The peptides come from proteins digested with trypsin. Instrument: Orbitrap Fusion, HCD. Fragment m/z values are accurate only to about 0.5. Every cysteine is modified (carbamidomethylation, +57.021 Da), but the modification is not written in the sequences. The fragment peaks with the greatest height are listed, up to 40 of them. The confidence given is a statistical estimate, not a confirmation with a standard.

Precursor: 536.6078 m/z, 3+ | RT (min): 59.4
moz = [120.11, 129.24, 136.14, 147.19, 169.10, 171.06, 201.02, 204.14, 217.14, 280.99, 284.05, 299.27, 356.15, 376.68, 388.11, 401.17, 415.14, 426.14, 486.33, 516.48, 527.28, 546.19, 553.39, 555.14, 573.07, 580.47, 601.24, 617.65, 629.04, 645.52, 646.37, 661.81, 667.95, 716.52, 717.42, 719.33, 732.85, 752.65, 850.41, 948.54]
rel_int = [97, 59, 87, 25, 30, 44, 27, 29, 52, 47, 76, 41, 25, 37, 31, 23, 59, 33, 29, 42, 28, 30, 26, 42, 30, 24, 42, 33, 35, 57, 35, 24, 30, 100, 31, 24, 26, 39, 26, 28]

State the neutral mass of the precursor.
Take the m/z, subtract 1.00728, multiply what remains by 3, and you get 1606.802 Da.

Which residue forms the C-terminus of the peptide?
Lysine (K).

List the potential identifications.
VAFPADYQAEQLAGK
Posterior probability: 99%

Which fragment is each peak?
147.19 -> y1 +K; 204.14 -> y2 +G; 388.11 -> y4 +LA; 516.48 -> y5 +Q; 716.52 -> y7 +AE; 719.33 -> y13²⁺; 171.06 -> b2 +VA; 415.14 -> b4 +FP; 486.33 -> b5 +A; 601.24 -> b6 +D; 645.52 -> y6 or y12²⁺; 120.11 -> imm(F); 136.14 -> imm(Y); 717.42 -> y7 13C

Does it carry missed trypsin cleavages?
Count: 0.